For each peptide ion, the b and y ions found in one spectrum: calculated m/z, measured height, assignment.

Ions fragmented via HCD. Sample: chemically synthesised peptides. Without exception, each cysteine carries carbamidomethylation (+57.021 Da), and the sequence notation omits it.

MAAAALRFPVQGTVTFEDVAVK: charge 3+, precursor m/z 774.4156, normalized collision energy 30
147.1128 = 25 = y1
203.0849 = 100 = b2
246.1812 = 25 = y2
274.1220 = 93 = b3
317.2183 = 34 = y3
345.1591 = 25 = b4
416.1962 = 12 = b5
416.2867 = 29 = y4
416.7285 = 5 = b8^2
465.2549 = 11 = b9^2
529.2803 = 3 = b6
531.3137 = 19 = y5
578.8184 = 5 = b11^2
607.3292 = 8 = b12^2
660.3563 = 25 = y6
685.3814 = 28 = b7
745.3985 = 4 = y14^2
807.4247 = 41 = y7
832.4498 = 32 = b8
896.9832 = 23 = y16^2
908.4724 = 91 = y8
953.5253 = 56 = y17^2
989.0438 = 66 = y18^2
1007.5408 = 27 = y9
1024.5624 = 56 = y19^2
1028.5709 = 59 = b10
1060.0809 = 98 = y20^2
1095.5995 = 29 = y21^2
1108.5885 = 11 = y10
1156.6295 = 14 = b11
1165.6100 = 39 = y11
1293.6685 = 12 = y12
1489.7897 = 3 = y14

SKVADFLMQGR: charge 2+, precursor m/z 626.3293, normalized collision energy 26
175.1190 = 2 = y1
216.1343 = 70 = b2
232.1404 = 5 = y2
315.2027 = 36 = b3
360.1990 = 11 = y3
386.2398 = 16 = b4
491.2395 = 20 = y4
501.2667 = 25 = b5
582.8134 = 12 = y10^2
604.3235 = 18 = y5
648.3351 = 7 = b6
751.3920 = 43 = y6
761.4192 = 11 = b7
866.4189 = 41 = y7
892.4597 = 5 = b8
937.4560 = 100 = y8
1020.5182 = 2 = b9
1036.5244 = 98 = y9

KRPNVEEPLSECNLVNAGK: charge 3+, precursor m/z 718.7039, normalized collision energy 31
147.1128 = 35 = y1
204.1343 = 28 = y2
275.1714 = 28 = y3
285.2033 = 17 = b2
362.7086 = 19 = b6^2
389.2143 = 63 = y4
427.2299 = 28 = b7^2
438.2238 = 8 = y8^2
475.7563 = 74 = b8^2
488.2827 = 37 = y5
532.2984 = 34 = b9^2
595.3674 = 12 = b5
601.3668 = 18 = y6
640.3357 = 12 = b11^2
651.3295 = 36 = y12^2
715.4097 = 31 = y7
720.3510 = 11 = b12^2
724.4100 = 37 = b6
777.3725 = 13 = b13^2
853.4526 = 100 = b7
875.4404 = 52 = y8
940.4702 = 13 = b16^2
1004.4830 = 37 = y9
1063.5895 = 23 = b9
1091.5150 = 77 = y10
1301.6519 = 19 = y12

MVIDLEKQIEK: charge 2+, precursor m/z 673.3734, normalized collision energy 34
147.1128 = 30 = y1
231.1162 = 100 = b2
276.1554 = 17 = y2
344.2002 = 6 = b3
389.2395 = 11 = y3
444.2635 = 14 = y7^2
459.2272 = 17 = b4
501.7769 = 25 = y8^2
517.2980 = 26 = y4
558.3190 = 43 = y9^2
572.3112 = 3 = b5
607.8531 = 14 = y10^2
645.3930 = 37 = y5
701.3538 = 5 = b6
774.4356 = 31 = y6
829.4488 = 2 = b7
887.5197 = 38 = y7
957.5074 = 10 = b8
1002.5466 = 84 = y8
1070.5914 = 6 = b9
1115.6306 = 81 = y9
1199.6340 = 3 = b10
1214.6991 = 9 = y10

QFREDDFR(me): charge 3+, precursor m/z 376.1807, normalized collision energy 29
189.1346 = 31 = y1
281.1426 = 3 = b4^2
336.2030 = 100 = y2
426.2039 = 9 = y6^2
451.2299 = 23 = y3
469.7038 = 2 = b7^2
499.7382 = 13 = y7^2
561.2780 = 2 = b4
566.2569 = 7 = y4
695.2995 = 4 = y5

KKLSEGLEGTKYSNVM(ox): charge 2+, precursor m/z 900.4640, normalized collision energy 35
166.0532 = 100 = y1
257.1972 = 64 = b2
265.1216 = 72 = y2
370.2813 = 51 = b3
379.1646 = 9 = y3
457.3133 = 17 = b4
458.2157 = 2 = y8^2
466.1966 = 15 = y4
579.2790 = 6 = y10^2
586.3559 = 40 = b5
629.2599 = 9 = y5
643.3774 = 13 = b6
667.8694 = 17 = b12^2
711.3854 = 19 = b13^2
756.4614 = 30 = b7
768.4069 = 36 = b14^2
817.9410 = 38 = b15^2
836.4166 = 17 = y15^2
858.4026 = 4 = y7
885.5040 = 36 = b8
915.4241 = 25 = y8
942.5255 = 11 = b9
1043.5731 = 28 = b10
1044.4667 = 11 = y9
1157.5507 = 4 = y10
1171.6681 = 15 = b11
1214.5721 = 9 = y11
1334.7314 = 8 = b12
1421.7634 = 6 = b13
1430.6467 = 4 = y13